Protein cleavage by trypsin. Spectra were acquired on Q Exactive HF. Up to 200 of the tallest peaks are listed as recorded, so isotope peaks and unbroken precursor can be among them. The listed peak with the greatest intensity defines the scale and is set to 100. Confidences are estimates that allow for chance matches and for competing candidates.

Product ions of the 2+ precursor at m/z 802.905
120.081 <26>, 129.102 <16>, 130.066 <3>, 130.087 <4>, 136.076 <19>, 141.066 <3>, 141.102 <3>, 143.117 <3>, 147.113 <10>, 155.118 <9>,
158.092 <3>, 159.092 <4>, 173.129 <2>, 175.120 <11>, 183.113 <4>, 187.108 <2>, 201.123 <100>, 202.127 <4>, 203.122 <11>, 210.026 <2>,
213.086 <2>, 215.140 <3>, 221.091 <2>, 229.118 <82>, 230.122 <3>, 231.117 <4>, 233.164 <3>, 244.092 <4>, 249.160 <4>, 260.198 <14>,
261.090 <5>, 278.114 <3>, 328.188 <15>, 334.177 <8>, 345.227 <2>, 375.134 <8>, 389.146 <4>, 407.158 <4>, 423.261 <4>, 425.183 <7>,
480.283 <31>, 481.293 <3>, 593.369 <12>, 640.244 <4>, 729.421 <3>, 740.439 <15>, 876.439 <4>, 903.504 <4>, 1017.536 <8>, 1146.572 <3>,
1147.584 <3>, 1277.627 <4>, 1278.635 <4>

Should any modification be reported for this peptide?
Nope.

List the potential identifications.
DLVMENYFIGYLK, probability 0.99

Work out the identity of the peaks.
120.081	imm(F)
129.102	y1-H2O
130.087	y1-NH3
136.076	imm(Y)
147.113	y1
201.123	a2
202.127	a2 M+1
203.122	int. VM-CO
221.091	int. GY
229.118	b2
230.122	b2 M+1
231.117	int. VM
244.092	int. EN
260.198	y2
261.090	int. ME
278.114	int. NY
328.188	b3
334.177	int. IGY
375.134	int. MEN
389.146	int. ENY-H2O
407.158	int. ENY
423.261	y3
425.183	int. NYF
480.283	y4
593.369	y5
740.439	y6
903.504	y7
1017.536	y8
1146.572	y9
1147.584	y9 M+1
1277.627	y10
1278.635	y10 M+1

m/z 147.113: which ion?
Identity of m/z 147.113: y1 - the last residue (K), charge 1+.